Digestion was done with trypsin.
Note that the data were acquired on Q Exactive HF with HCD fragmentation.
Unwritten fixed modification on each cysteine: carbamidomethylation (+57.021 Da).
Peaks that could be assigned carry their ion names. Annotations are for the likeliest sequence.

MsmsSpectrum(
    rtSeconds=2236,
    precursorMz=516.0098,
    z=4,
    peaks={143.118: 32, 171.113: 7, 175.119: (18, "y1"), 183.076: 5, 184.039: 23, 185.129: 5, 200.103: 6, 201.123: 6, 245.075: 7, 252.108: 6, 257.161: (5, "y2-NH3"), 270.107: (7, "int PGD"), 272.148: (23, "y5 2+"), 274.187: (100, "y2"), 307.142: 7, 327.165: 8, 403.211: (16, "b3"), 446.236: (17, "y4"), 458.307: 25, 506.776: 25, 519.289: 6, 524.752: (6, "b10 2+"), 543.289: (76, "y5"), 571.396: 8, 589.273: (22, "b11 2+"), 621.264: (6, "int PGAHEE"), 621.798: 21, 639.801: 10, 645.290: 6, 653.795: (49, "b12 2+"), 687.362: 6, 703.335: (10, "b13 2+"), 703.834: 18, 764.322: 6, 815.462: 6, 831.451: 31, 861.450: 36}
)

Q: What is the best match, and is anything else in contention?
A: M(ox)RVPEGPGAHEEVLPGDVR 0.99

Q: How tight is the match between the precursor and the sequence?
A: Using the theoretical m/z of 516.0100, one obtains an error of -0.4 ppm.

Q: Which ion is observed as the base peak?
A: m/z 274.187 = y2; the last 2 residues (VR), charge 1+.